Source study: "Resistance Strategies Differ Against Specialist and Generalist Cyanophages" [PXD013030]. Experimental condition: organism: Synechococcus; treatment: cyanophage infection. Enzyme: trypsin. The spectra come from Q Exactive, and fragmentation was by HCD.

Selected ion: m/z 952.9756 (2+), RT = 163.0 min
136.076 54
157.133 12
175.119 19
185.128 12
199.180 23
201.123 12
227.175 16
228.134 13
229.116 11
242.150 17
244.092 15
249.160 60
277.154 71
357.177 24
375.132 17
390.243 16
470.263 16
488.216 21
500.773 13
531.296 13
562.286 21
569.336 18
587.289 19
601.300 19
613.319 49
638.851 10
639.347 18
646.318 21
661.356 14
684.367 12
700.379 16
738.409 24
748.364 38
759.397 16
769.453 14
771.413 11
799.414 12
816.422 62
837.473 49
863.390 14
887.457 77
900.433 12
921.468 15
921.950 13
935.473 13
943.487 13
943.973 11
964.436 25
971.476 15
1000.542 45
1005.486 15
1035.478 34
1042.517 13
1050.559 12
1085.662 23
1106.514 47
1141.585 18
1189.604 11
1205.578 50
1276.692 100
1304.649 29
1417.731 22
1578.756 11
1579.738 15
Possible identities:
  MDGAILVVAATDGAM(ox)PQTK - almost certain, 98%
Modified residues: oxidation on M15 | Formula: C80H137N21O28S2 | Error: -0.9 ppm | Cleavages seen: 10 of 18 | Precursor neutral mass: 1903.937 Da | Specificity: one end was not made by the enzyme
Ions assigned: 887.457: y18 2+ | 1205.578: y12 | 1106.514: y11 | 748.364: y7 | 1035.478: y10 | 1304.649: y13 | 964.436: y9 | 357.177: internal-DGAI | 1417.731: y14 | 488.216: b5 | 601.300: b6 | 1141.585: y12-CH4SO | 375.132: b4 | 242.150: internal-GAI | 244.092: internal-DGA | 971.476: y10-CH4SO | 863.390: y8 | 1042.517: y11-CH4SO | 684.367: y7-CH4SO | 943.973: parent-H2O 2+